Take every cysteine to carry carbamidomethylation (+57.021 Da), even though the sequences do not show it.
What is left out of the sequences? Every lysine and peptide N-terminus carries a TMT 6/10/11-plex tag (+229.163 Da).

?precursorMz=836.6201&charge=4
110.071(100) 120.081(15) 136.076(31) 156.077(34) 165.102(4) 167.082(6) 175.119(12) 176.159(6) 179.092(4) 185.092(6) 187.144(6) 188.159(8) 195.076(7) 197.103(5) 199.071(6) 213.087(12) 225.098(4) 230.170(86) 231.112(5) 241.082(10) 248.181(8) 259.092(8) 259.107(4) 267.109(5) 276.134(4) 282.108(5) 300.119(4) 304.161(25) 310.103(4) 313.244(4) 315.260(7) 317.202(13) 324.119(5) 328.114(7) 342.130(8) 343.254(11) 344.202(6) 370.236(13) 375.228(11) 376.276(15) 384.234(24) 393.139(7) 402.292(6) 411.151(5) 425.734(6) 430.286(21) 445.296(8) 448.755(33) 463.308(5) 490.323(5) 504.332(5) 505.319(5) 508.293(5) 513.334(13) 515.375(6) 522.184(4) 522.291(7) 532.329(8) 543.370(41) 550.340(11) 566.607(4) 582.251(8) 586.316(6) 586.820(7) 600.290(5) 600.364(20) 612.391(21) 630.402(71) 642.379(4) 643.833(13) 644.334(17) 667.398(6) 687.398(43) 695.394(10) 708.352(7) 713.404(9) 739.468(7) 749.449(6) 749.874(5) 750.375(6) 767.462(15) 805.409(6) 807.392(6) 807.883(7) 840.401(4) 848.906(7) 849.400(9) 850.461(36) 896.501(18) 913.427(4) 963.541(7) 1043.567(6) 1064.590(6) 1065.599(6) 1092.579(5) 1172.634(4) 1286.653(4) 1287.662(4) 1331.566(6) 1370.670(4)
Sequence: SLLSHEFQDET[Phospho]DT[Phospho]EEETLYSSKH, good, 90%; or SLLSHEFQDET[Phospho]DTEEET[Phospho]LYSSKH, speculative, 10%
The fragments leave the site open.
Calculated mass: 3342.4624 Da | Error: -3.3 ppm | Bond coverage: 17 of 22 | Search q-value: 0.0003 | Order taken from the database: T11-E16
Peak identities (best match): {"immonium H": 110.071, "immonium F": 120.081, "immonium Y": 136.076, "y1": 156.077, "int(SH-CO)": 197.103, "int(SH)": 225.098, "intact tag": 230.170, "int(EE-H2O)": 241.082, "int(EE)": 259.092, "int(HE)": 267.109, "int(FQ)": 276.134, "b1": 317.202, "y4++": 344.202, "b5-H2O++": 375.228, "b5++": 384.234, "a2": 402.292, "y5++": 425.734, "b2": 430.286, "int(SK)": 445.296, "b6++": 448.755, "y2": 513.334, "a3": 515.375, "b7++": 522.291, "int(SSK)": 532.329, "b3": 543.370, "b8++": 586.316, "b8++ 13C": 586.820, "y3": 600.364, "b4-H2O": 612.391, "b4": 630.402, "b9++": 643.833, "b9++ 13C": 644.334, "y4": 687.398, "int(YSSK)": 695.394, "b10++": 708.352, "a5": 739.468, "b5-H2O": 749.449, "b11-H3PO4++": 749.874, "b11-H3PO4++ 13C": 750.375, "b5": 767.462, "b12-H3PO4++": 807.392, "y5": 850.461, "b6": 896.501, "y6": 963.541, "b7": 1043.567, "y7": 1064.590, "y7 13C": 1065.599, "b9": 1286.653, "b9 13C": 1287.662}

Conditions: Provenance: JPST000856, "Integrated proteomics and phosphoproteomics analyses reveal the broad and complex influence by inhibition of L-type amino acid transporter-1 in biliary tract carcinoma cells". The sample is from Homo sapiens. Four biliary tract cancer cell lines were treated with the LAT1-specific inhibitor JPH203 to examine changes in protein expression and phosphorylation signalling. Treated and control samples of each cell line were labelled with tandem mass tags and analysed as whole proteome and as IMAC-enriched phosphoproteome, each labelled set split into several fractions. The sample: strain: KKU-100; material: biliary tract cancer cells; extract: IMAC phosphopeptide enrichment. Digestion enzyme: trypsin. The instrument was Q Exactive.